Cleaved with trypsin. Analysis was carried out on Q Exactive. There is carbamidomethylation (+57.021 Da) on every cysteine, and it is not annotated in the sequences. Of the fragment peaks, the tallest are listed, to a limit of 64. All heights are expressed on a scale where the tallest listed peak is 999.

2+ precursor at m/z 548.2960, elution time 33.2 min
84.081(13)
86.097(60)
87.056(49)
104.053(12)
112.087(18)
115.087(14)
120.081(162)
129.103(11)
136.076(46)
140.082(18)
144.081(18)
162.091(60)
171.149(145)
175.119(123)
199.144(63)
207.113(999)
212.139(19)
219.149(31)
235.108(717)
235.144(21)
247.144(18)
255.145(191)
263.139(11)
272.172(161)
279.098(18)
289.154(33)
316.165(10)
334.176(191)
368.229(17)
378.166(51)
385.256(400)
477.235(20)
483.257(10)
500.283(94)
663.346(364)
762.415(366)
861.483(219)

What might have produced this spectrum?
SFVVYDIPR (0.99)

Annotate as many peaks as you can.
86.097: imm L/I, 112.087: imm R-NH3, 120.081: imm F, 136.076: imm Y, 171.149: internal-VV-CO, 175.119: y1, 199.144: internal-VV, 207.113: a2, 219.149: internal-FV-CO, 235.108: b2, 235.144: internal-VY-CO, 247.144: internal-FV, 255.145: y2-NH3, 263.139: internal-VY, 272.172: y2, 279.098: internal-YD, 316.165: b3-H2O, 334.176: b3, 368.229: y3-NH3, 378.166: internal-VYD, 385.256: y3, 477.235: internal-VVYD, 483.257: y4-NH3, 500.283: y4, 663.346: y5, 762.415: y6, 861.483: y7

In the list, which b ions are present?
b2 and b3.

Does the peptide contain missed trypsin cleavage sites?
There are none.

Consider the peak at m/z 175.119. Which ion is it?
Ion: y1. m/z: 175.119. Corresponds to the last residue (R), charge 1+.

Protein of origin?
Ribosome biogenesis protein TSR1, putative (PF3D7_1451900, Q8IKV7), residues 135 to 143.